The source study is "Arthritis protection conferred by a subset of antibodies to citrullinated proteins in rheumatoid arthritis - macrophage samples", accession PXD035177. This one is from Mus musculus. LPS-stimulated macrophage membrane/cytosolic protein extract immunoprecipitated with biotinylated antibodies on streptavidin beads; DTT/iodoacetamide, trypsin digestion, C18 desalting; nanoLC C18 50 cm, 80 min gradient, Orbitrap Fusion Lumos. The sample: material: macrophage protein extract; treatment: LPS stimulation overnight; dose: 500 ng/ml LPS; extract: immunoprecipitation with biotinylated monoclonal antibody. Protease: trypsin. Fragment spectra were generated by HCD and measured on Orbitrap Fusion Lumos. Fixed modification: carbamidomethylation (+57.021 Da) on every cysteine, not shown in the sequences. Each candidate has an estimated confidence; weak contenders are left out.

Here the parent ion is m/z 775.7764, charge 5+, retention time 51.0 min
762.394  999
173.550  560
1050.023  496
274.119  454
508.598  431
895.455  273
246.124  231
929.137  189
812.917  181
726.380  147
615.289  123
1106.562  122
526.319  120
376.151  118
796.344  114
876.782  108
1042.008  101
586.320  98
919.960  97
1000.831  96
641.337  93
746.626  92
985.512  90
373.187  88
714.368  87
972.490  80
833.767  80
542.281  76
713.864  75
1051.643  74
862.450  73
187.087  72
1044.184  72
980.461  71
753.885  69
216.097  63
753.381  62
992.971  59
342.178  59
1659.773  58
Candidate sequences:
  SWVNQMESQTGEASKLPYDVTPEQALSHEEVKTR, probability 90%
Mods: none
Formula: C166H260N46O59S
Monoisotopic mass: 3873.8479 Da
Share of listed intensity explained: 69%
Cleavages seen: 14 of 33
Order taken from the database: S1-W2, N4-Q5, M6-E7, S8-Q9, G11-K15, P17-Y18, E23-L26, S27-R34
Explained peaks:
762.394 → y13^2
1050.023 → y18^2
274.119 → b2
508.598 → y13^3
895.455 → y24^3
246.124 → a2
929.137 → y25^3
812.917 → y14^2
615.289 → b5
1106.562 → y19^2
376.151 → PYD internal
919.960 → y16^2
1000.831 → y27^3
985.512 → y8
373.187 → b3
714.368 → y12^2 isotope
542.281 → y14^3
713.864 → y12^2
862.450 → y15^2
753.885 → y13-NH3^2
216.097 → SQ internal
342.178 → VNQ internal